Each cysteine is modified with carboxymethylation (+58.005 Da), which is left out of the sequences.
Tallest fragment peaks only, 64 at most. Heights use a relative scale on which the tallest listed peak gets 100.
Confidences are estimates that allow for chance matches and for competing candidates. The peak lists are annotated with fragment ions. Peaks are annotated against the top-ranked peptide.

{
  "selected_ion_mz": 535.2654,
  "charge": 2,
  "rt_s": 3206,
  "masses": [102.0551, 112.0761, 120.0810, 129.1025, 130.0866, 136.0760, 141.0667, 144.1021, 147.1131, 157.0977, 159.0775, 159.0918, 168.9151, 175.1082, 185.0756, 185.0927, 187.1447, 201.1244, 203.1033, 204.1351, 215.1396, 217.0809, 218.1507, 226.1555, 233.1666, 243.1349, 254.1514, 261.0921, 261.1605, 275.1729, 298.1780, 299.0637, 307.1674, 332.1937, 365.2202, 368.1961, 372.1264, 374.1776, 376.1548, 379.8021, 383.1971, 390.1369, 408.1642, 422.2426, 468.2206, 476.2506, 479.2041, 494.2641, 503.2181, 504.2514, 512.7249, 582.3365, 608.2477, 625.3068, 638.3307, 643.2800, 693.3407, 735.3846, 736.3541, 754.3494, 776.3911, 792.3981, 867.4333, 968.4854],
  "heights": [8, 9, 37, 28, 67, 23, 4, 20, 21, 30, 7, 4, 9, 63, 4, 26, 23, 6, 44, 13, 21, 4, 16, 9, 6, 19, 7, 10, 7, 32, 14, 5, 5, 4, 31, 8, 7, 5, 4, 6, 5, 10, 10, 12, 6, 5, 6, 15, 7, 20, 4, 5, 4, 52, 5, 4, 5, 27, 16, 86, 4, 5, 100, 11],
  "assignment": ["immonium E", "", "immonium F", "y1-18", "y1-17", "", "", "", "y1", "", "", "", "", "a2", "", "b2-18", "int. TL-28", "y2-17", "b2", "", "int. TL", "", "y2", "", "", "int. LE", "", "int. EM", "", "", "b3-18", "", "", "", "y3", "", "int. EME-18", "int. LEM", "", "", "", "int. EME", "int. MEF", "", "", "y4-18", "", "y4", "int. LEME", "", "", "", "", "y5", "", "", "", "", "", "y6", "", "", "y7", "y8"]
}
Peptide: TTLEMEFAK
Assignment confidence: 0.99
Calculated mass: 1068.5161 Da
From protein: Rho GTPase-activating protein 45 (Arhgap45, Q3TBD2)
Species: Mus musculus

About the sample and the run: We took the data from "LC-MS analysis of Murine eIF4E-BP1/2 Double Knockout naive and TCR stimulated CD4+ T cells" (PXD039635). Origin (species): Mus musculus. Experimental condition: material: CD4+ T cells. Digestion: trypsin. The instrument was Orbitrap Fusion.